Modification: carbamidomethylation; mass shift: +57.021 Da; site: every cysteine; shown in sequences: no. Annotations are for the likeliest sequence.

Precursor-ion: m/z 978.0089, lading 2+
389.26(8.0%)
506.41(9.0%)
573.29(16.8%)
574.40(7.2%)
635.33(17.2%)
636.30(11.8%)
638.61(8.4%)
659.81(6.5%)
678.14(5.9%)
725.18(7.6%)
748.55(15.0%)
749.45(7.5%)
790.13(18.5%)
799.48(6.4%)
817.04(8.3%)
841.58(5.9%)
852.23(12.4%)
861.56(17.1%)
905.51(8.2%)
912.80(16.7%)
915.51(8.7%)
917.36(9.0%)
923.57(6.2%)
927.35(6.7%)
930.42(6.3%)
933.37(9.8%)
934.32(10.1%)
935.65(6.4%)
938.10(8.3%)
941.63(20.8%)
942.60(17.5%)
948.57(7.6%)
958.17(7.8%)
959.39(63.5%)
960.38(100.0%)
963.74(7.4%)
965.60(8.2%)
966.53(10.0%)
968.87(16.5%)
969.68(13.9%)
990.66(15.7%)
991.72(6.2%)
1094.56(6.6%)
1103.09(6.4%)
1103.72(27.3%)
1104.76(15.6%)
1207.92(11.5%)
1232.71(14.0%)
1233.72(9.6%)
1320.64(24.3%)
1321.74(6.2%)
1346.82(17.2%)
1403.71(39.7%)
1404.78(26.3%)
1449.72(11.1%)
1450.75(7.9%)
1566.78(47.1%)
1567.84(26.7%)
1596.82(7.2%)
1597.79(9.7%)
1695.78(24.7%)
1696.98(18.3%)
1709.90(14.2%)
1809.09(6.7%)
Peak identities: 506.41 -> y4 | 635.33 -> y5 | 748.55 -> y6 | 861.56 -> y7 | 990.66 -> y8 | 1103.72 -> y9 | 1232.71 -> y10 | 1346.82 -> y11 | 1403.71 -> y12 | 1566.78 -> y13 | 1695.78 -> y14 | 912.80 -> y15^2 | 389.26 -> b3 | 852.23 -> b7 | 965.60 -> b8 | 1094.56 -> b9 | 1320.64 -> b11 | 1449.72 -> b12 | 1596.82 -> b13 | 1709.90 -> b14 | 1809.09 -> b15 | 948.57 -> b8-NH3 | 968.87 -> precursor-H2O^2 | 749.45 -> y6 isotope | 991.72 -> y8 isotope | 1104.76 -> y9 isotope | 1233.72 -> y10 isotope | 1321.74 -> b11 isotope | 1404.78 -> y12 isotope | 1450.75 -> b12 isotope | 1567.84 -> y13 isotope | 1696.98 -> y14 isotope
Ranked matches:
- MKEYGNEIELIEFIVK (confident)
Mods: none; Formula: C90H143N19O27S; Calculated mass: 1954.0122 Da; Precursor mass error: -4.6 ppm; Matched intensity: 53%; Cleavages seen: 15 of 15; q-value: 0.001; Protein match: RNA-binding protein KhpA (khpA, O51639); Protein positions: 1-16; Taxon: Borreliella burgdorferi; Stretches of unproven order: none

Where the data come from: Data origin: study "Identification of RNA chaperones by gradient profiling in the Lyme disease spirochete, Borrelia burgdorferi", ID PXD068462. The specimen is from Borreliella burgdorferi. Gradient profiling of Borrelia burgdorferi lysate on a glycerol gradient to find RNA-binding proteins that co-sediment with small RNAs and nascent mRNAs. Proteins in each gradient fraction of one lysate were identified by label-free LC-MS/MS; candidate proteins were then tested for RNA chaperone activity in vitro. Recorded for this sample: run type: fraction series; strain: B31-5A4; material: cell lysate; medium: BSK-II medium; extract: glycerol gradient 10-40% fraction; fraction: fraction 5. Peptides were produced with trypsin as the protease. Instrument: LTQ Orbitrap Velos (fragmentation by CID). The fragment scans are low resolution (about ±0.5 m/z).